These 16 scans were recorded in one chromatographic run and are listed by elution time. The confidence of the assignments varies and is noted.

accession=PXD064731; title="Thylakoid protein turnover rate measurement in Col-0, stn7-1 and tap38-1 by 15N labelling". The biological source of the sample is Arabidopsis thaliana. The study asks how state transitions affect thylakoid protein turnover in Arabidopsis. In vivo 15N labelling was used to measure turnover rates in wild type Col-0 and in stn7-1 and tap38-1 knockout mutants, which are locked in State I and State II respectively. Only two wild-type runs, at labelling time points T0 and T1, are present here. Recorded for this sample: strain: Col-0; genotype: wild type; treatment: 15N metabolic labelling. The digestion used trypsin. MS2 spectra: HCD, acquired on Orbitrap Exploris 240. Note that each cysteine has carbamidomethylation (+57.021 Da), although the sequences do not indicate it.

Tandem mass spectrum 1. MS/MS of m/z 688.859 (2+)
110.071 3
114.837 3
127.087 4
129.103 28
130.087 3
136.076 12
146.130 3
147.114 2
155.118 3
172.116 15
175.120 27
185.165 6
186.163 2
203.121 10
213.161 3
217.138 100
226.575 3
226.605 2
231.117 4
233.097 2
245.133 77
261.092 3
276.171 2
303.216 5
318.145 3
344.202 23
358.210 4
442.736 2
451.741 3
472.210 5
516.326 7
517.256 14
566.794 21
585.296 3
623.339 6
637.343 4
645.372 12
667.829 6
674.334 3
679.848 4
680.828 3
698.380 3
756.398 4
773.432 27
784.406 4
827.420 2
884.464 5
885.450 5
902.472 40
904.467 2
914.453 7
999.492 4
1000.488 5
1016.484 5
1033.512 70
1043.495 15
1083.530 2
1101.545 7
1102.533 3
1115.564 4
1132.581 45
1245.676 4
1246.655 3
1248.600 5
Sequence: KFTSEFPHVER
Probability correct: 90%
Intensity explained: 9% | Order not fixed by the main ion series: S4-E5, P7-E10
Fragment annotation: y1 = 175.120, y9 = 1101.545, y8 = 1000.488, y10 = 1248.600, y6 = 784.406, p-H2O++ = 679.848, y5 = 637.343, imm(H) = 110.071, b2 = 276.171, y9-H2O = 1083.530

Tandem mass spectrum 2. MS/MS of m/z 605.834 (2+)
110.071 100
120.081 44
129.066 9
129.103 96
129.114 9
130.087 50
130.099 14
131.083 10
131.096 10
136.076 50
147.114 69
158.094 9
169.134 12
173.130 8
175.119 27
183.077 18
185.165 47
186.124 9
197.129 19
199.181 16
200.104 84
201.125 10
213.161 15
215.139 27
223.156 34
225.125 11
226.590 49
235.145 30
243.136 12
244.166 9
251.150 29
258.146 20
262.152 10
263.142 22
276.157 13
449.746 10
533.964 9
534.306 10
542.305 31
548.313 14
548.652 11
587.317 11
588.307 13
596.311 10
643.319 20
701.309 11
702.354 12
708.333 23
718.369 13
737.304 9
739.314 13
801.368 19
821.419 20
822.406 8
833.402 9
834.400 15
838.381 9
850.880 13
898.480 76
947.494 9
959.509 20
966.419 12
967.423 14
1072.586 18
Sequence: AQIPVNATSPGR
Probability correct: 90%
Intensity explained: 18% | Order not fixed by the main ion series: A1-Q2, P4-V5, A7-G11
Fragment annotation: b2 = 200.104, y9 = 898.480, y1 = 175.119, b2-NH3 = 183.077, y6 = 588.307, y7 = 702.354, y9++ = 449.746, y1-NH3 = 158.094, imm(R) = 129.114
Likely interfering peptide: HLEEQALLEK/2 at m/z 605.33, with y1 = 147.114, b2 = 251.150, y2 = 276.157, b6 = 708.333, b7 = 821.419, y8 = 959.509, y9 = 1072.586

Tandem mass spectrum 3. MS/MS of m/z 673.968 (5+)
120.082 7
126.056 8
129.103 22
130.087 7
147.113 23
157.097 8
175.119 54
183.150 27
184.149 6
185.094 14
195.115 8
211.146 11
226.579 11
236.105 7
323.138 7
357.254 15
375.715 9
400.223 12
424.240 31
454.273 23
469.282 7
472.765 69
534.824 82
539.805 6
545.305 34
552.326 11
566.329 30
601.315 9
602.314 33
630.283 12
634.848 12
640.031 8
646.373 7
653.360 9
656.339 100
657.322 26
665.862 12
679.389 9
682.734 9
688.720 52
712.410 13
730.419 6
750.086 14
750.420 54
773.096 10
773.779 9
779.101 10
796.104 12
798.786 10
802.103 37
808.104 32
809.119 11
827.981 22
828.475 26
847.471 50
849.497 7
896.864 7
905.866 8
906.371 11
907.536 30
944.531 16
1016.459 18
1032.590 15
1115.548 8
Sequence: RPSAPPTLREPQKPVPPSQPSSSPPPSPPPQK
Probability correct: 90%
Intensity explained: 41% | Order not fixed by the main ion series: R1-Q12, K13-V15, P16-Q19, P20-S21, P29-Q31
Fragment annotation: y9++ = 472.765, y7 = 750.420, b19+++ = 688.720, y8 = 847.471, b23+++ = 808.104, y8++ = 424.240, y5 = 566.329, b15++ M+1 = 828.475, y1 = 147.113, b15++ = 827.981, y1-H2O = 129.103, y9 = 944.531, b19++ = 1032.590, b21+++ = 750.086, b12++ = 665.862, b15+++ = 552.326, b22+++ = 779.101, y6 = 653.360, y7++ = 375.715, y4 = 469.282, y1-NH3 = 130.087

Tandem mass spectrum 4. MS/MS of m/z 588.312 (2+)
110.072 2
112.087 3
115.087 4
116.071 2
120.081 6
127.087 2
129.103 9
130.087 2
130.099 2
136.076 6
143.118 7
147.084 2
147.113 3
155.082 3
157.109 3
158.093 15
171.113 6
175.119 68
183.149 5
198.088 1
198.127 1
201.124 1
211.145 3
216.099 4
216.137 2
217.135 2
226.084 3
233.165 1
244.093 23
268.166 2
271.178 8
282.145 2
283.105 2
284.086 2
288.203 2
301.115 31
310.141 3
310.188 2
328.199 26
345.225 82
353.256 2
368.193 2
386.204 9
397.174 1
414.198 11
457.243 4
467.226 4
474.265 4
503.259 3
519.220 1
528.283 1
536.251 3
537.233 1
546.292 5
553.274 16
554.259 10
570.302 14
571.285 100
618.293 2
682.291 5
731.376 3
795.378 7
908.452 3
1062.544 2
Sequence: IGPLLM(+15.99)QMEK
Probability correct: 55%
Other contenders: IGPLLMQM(+15.99)EK (prob. 35%)
Fragment annotation, assuming the first: y1-H2O = 129.103, a2 = 143.118, y6 = 795.378, b2 = 171.113, y5 = 682.291, y8++ = 503.259, y6-CH4SO = 731.376, y1 = 147.113, y7 = 908.452, b3 = 268.166, y9 = 1062.544, y1-NH3 = 130.087, y5-CH4SO = 618.293

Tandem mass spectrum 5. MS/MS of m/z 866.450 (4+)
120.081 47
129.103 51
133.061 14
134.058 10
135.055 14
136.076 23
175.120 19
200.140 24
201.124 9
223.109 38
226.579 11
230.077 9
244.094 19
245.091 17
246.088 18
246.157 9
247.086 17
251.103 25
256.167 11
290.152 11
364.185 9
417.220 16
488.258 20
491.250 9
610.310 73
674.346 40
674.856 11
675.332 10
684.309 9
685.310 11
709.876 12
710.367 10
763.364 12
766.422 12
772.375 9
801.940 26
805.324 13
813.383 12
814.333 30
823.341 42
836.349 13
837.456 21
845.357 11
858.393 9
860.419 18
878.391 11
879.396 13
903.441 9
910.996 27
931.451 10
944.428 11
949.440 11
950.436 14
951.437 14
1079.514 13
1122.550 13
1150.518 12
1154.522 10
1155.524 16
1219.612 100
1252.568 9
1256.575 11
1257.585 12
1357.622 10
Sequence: SYITGYQASKDDITVFAALAKPPTSQYVNASR
Probability correct: 90%
Intensity explained: 49% | Order not fixed by the main ion series: S1-Y2, T4-Y6, A8-T14, P23-S31
Fragment annotation: y11 = 1219.612, y11++ = 610.310, imm(F) = 120.081, y12++ = 674.346, a2 = 223.109, y17++ = 910.996, y15++ = 801.940, b2 = 251.103, internal AK = 200.140, imm(Y) = 136.076, y16++ = 837.456, y1 = 175.120, y10 = 1122.550, b14-H2O++ = 763.364, y13++ = 709.876, b7 = 813.383, y14++ = 766.422, internal FAA = 290.152, internal AAL = 256.167, b6 = 685.310, b3 = 364.185, internal TV = 201.124, b14++ = 772.375

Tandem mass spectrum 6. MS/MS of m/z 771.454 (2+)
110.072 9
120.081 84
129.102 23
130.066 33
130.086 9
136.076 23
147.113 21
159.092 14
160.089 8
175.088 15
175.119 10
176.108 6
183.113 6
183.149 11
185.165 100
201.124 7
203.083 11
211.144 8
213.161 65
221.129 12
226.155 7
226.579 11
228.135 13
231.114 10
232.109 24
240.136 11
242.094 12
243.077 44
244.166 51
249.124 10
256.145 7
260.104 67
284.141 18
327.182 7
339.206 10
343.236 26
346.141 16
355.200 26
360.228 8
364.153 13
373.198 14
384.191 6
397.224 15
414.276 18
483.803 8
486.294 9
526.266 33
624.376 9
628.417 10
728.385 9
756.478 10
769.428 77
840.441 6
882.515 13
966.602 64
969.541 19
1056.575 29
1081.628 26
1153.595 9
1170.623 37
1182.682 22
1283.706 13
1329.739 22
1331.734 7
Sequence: LVFTDPIQTLAPVK
Probability correct: 85%
Other contenders: LVFTDPIQTLAVPK (prob. 10%)
Intensity explained: 40% | Order not fixed by the main ion series: L1-V2, P6-L10, P12-V13
Fragment annotation, assuming the first: a2 = 185.165, imm(F) = 120.081, b2 = 213.161, y9 = 966.602, y10 = 1081.628, y3 = 343.236, y1-H2O = 129.102, y11 = 1182.682, y12 = 1329.739, y1 = 147.113, y4 = 414.276, internal FTD-H2O = 346.141, internal FTD = 364.153, internal PIQ = 339.206, internal PIQTLA = 624.376, y1-NH3 = 130.086, b3 = 360.228, y9++ = 483.803

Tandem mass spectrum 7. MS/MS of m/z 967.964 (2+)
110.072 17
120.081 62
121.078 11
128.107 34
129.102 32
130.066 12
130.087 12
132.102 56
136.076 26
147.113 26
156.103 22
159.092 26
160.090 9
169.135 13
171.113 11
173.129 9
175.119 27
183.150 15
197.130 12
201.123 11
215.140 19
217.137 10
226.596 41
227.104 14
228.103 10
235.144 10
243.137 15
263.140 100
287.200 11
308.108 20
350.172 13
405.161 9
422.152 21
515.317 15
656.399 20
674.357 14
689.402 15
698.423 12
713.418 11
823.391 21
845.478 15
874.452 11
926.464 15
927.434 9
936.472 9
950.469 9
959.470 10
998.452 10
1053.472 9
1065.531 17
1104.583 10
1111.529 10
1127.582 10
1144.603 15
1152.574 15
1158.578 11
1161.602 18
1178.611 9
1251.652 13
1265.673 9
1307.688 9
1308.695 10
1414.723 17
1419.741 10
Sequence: FCNVYVDLDFVVSETK
Probability correct: 90%
Intensity explained: 23% | Order not fixed by the main ion series: F1-C2, D7-T15
Fragment annotation: imm(F) = 120.081, y1-H2O = 129.102, y1 = 147.113, imm(Y) = 136.076, b3 = 422.152, b2 = 308.108, y12 = 1414.723, y10 = 1152.574, y11 = 1251.652, y1-NH3 = 130.087, p-NH3++ = 959.470

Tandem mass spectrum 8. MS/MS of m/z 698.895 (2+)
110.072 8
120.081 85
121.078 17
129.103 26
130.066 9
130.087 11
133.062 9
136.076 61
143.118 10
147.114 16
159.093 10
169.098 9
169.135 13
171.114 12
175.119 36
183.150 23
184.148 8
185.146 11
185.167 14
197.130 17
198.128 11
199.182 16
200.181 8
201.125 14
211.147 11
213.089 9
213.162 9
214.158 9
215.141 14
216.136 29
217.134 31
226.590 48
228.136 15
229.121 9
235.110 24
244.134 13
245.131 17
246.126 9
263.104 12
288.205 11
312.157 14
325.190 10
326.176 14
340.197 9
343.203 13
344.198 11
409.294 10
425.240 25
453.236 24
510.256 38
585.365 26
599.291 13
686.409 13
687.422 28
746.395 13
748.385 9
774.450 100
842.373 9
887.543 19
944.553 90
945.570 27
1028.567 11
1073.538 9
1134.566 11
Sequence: (-17.03)-QDIIGLSGQTLLR
Probability correct: 99%
Intensity explained: 30% | Order not fixed by the main ion series: Q1-I4, G8-L11
Fragment annotation: y7 = 774.450, y9 = 944.553, b5 = 510.256, y1 = 175.119, y6 = 687.422, a4 = 425.240, b4 = 453.236, y8 = 887.543, a3 = 312.157, y2 = 288.205

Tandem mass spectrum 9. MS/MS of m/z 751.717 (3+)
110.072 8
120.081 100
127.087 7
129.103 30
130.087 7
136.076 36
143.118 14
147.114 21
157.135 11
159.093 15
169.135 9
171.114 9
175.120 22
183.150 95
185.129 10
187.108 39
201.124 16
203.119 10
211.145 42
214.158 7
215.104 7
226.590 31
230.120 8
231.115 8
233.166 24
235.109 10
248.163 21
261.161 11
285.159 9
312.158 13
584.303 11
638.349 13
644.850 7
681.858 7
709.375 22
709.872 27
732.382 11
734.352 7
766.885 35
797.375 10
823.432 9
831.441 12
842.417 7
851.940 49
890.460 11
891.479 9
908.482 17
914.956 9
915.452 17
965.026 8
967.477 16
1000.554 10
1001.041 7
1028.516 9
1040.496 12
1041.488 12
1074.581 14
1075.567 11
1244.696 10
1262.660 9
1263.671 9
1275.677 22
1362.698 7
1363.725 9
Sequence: DVPIFSMTSPSFLHDFAITK
Probability correct: 90%
Intensity explained: 33% | Order not fixed by the main ion series: D1-V2, F5-M7, P10-L13, H14-I18
Fragment annotation: imm(F) = 120.081, a2 = 187.108, y1-H2O = 129.103, y11 = 1275.677, y2 = 248.163, y1 = 147.114, y16++ M+1 = 915.452, y9-NH3 = 1074.581, y11++ = 638.349, b3 = 312.158, y7 = 831.441, y13++ = 732.382, y16++ = 914.956, imm(H) = 110.072, y12++ = 681.858, y1-NH3 = 130.087, y12 = 1362.698, b2 = 215.104

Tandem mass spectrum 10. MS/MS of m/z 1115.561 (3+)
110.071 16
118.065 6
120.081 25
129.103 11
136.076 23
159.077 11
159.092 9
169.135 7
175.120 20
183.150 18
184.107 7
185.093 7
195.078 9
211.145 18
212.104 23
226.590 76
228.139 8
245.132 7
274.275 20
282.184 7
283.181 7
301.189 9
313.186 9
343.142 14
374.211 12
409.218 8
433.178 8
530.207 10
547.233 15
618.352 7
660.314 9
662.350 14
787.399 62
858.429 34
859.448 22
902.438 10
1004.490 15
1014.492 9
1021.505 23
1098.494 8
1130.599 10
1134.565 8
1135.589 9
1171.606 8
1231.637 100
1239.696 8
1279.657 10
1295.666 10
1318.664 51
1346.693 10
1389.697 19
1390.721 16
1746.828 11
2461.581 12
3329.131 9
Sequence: NPMGFLLEAIHSAGYSGPLASPLYAPESALDR
Probability correct: 90%
Intensity explained: 62% | Order not fixed by the main ion series: N1-P2, G4-F5, L7-E8, A9-L19, P26-D31
Fragment annotation: y11 = 1231.637, y7 = 787.399, y12 = 1318.664, y8 = 858.429, imm(F) = 120.081, imm(Y) = 136.076, b2 = 212.104, y9 = 1021.505, y1 = 175.120, y13 = 1389.697, internal PL = 211.145, internal PL-CO = 183.150, y27-H2O++ = 1390.721, imm(H) = 110.071, b5 = 547.233, b3 = 343.142, internal SA = 159.077, b8 = 902.438, b25++ = 1279.657, b5-NH3 = 530.207, b2-NH3 = 195.078, b6 = 660.314, y10 = 1134.565, internal AIHS = 409.218, internal SP = 185.093, a2 = 184.107, internal PLA = 282.184

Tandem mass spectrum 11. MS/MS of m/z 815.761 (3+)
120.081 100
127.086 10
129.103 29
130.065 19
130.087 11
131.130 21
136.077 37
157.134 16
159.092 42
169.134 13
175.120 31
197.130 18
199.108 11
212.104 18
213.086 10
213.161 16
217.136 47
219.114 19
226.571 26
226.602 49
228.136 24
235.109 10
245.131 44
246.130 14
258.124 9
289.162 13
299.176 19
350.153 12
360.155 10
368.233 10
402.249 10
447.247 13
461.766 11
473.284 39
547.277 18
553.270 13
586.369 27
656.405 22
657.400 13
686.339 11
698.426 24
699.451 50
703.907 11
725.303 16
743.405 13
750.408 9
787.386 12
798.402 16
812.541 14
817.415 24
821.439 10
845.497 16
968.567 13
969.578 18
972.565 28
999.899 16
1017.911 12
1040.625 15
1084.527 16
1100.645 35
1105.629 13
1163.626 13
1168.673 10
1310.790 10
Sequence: ALNFINPDELSMQCILIALNR
Probability correct: 99%
Intensity explained: 29% | Order not fixed by the main ion series: A1-N3, F4-M12
Fragment annotation: imm(F) = 120.081, y6 = 699.451, y4 = 473.284, y9 = 1100.645, y1 = 175.120, y8 = 972.565, y5 = 586.369, b3 = 299.176, a2 = 157.134, y7 = 812.541, y2 = 289.162, y3 = 402.249

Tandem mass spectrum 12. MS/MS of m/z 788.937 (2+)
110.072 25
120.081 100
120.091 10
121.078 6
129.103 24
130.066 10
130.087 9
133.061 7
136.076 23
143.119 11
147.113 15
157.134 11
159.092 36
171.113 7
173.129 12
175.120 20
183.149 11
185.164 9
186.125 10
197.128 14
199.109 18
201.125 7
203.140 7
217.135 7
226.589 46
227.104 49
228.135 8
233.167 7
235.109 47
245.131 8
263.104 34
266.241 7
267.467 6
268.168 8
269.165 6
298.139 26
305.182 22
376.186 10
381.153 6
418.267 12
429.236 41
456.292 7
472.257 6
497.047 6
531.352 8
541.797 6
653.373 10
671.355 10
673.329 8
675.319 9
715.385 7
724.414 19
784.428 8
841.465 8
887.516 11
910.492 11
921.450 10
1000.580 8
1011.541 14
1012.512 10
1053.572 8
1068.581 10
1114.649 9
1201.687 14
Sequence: DFLSNLQEVILGTK
Probability correct: 99%
Intensity explained: 33% | Order not fixed by the main ion series: D1-F2, N5-L6, Q7-V9, G12-T13
Fragment annotation: imm(F) = 120.081, a2 = 235.109, b2 = 263.104, y1-H2O = 129.103, y3 = 305.182, y1 = 147.113, y11 = 1201.687, y4 = 418.267, y8 = 887.516, b3 = 376.186, y10 = 1114.649, y1-NH3 = 130.087, y5 = 531.352

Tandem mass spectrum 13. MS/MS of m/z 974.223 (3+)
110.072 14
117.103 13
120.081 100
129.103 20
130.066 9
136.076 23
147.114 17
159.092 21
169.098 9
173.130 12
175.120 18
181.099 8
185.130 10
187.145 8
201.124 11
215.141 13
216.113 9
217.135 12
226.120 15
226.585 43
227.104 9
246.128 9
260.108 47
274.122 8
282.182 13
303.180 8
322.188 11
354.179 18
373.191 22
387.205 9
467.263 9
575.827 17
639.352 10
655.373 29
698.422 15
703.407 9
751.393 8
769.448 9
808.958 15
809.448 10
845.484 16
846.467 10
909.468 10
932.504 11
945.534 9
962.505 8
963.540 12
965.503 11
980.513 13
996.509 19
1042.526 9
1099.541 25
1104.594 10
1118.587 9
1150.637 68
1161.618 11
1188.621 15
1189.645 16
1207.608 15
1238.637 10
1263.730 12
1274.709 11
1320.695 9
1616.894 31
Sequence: VCILGLTSLFSLPAGQLPGEVLPHVFR
Probability correct: 90%
Intensity explained: 54% | Order not fixed by the main ion series: V1-C2, L4-G5, L6-F10, S11-L12, P13-Q16, P18-L22, P23-V25
Fragment annotation: imm(F) = 120.081, y10 = 1150.637, b2 = 260.108, y15 = 1616.894, y5 = 655.373, b3 = 373.191, internal PAGQ = 354.179, y1 = 175.120, y10++ = 575.827, y22++ = 1189.645, y15++ = 808.958, internal PAG = 226.120, imm(H) = 110.072, internal LPA = 282.182, internal LT = 215.141, internal SL-CO = 173.130, y11 = 1263.730, y24++ = 1274.709, y2 = 322.188, internal SL = 201.124, b10 = 1104.594, internal PA = 169.098, internal CI-CO = 246.128, internal CIL = 387.205, internal PAGQL = 467.263, internal LT-CO = 187.145, internal CI = 274.122

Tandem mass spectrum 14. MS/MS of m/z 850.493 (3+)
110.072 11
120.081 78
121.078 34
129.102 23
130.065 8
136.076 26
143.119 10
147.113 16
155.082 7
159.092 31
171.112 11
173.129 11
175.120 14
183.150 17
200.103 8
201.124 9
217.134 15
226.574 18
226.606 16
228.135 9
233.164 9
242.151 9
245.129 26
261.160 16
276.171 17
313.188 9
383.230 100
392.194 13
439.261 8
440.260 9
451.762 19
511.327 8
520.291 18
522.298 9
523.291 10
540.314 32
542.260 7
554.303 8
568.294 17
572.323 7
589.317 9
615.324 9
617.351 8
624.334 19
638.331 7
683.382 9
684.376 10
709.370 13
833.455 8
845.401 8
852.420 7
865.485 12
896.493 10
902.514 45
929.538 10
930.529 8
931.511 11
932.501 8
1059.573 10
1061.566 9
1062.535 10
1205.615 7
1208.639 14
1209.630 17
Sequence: QALQVPLDLESALGLVPFFKPPGL
Probability correct: 90%
Intensity explained: 37% | Order not fixed by the main ion series: Q1-A2, Q4-V5, P6-D8, L9-V16, P17-F19, P21-L24
Fragment annotation: y4 = 383.230, imm(F) = 120.081, y8 = 902.514, b5 = 540.314, y8++ = 451.762, internal PFFK = 520.291, b8 = 865.485, y2-H2O = 171.112, b5-NH3 = 523.291, b5-H2O = 522.298, internal ALG = 242.151, b3 = 313.188, y5 = 511.327, b2 = 200.103

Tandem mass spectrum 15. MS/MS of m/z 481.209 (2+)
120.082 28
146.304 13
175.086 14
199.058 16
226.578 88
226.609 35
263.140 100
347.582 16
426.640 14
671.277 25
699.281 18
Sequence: VYYCTQQ
Probability correct: 60%
Fragment annotation: b2 = 263.140, y5 = 699.281

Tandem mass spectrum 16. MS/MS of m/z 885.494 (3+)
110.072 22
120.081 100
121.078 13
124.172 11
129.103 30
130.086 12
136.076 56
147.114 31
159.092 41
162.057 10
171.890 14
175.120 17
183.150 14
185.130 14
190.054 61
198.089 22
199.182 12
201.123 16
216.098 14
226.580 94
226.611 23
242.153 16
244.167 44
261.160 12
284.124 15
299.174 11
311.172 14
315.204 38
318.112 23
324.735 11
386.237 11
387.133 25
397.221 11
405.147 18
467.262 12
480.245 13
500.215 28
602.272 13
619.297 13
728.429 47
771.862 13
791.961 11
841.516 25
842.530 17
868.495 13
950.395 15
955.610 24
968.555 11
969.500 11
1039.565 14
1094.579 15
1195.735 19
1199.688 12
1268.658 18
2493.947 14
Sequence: (+42.01)-M(+15.99)QSLTSNEVAGLAVGALLLGATIAAPK
Probability correct: 90%
Intensity explained: 35% | Order not fixed by the main ion series: L4-V14, G15-L18, G20-I23
Fragment annotation: b1 = 190.054, y8 = 728.429, y2 = 244.167, y3 = 315.204, y1 = 147.114, y1-H2O = 129.103, b4-H2O = 500.215, b3-H2O = 387.133, y9 = 841.516, b2 = 318.112, y13 = 1195.735, b3 = 405.147, y1-NH3 = 130.086, internal AVGA = 299.174, y4 = 386.237, a1 = 162.057